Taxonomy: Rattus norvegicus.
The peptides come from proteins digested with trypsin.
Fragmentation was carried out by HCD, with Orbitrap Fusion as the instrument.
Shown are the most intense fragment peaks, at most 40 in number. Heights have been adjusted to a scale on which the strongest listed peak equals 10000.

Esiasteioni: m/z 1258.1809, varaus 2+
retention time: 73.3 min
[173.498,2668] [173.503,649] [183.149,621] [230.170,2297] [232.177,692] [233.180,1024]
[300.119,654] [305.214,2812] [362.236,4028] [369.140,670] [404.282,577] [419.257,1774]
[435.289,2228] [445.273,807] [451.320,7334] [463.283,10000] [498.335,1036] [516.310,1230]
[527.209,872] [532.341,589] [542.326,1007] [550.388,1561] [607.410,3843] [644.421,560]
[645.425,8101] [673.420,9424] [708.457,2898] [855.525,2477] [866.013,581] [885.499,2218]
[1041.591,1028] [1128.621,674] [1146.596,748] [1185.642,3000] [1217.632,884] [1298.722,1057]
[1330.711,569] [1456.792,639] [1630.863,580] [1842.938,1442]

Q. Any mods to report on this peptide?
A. Yes, record a TMTpro tag on the N-terminus and a TMTpro tag on K20.

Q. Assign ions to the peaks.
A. y1 +K[+304.2071] 451.32, y2 +V 550.39, y3 +G 607.41, y4 +T 708.46, y5 +F 855.53, y7 +GE 1041.59, y8 +S 1128.62, y9 +G 1185.64, y10 +L 1298.72, y12 +SA 1456.79, y14 +SS 1630.86, y16 +PD 1842.94, b1 +[+304.2071]-G 362.24, b2 +T 463.28, b4 +PI 673.42, b6 +PD 885.50, b9 +SSS 1146.60, b10 +A 1217.63, b11 +L 1330.71, b2-18 445.27, b3-18 542.33, a2 435.29, a3 532.34, a4 645.43, internal PDS 300.12, cleaved tag 305.21

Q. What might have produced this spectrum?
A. [+304.2071]-GTPIPDSSSALGSGEFTGVK[+304.2071] (near certain, 99%)

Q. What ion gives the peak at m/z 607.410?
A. mz=607.410; ion=y3; description=the last 3 residues (GVK), charge 1+

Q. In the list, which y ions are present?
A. y1, y2, y3, y4, y5, y7, y8, y9, y10, y12, y14 and y16.

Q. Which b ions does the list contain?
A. b1, b2, b4, b6, b9, b10 and b11.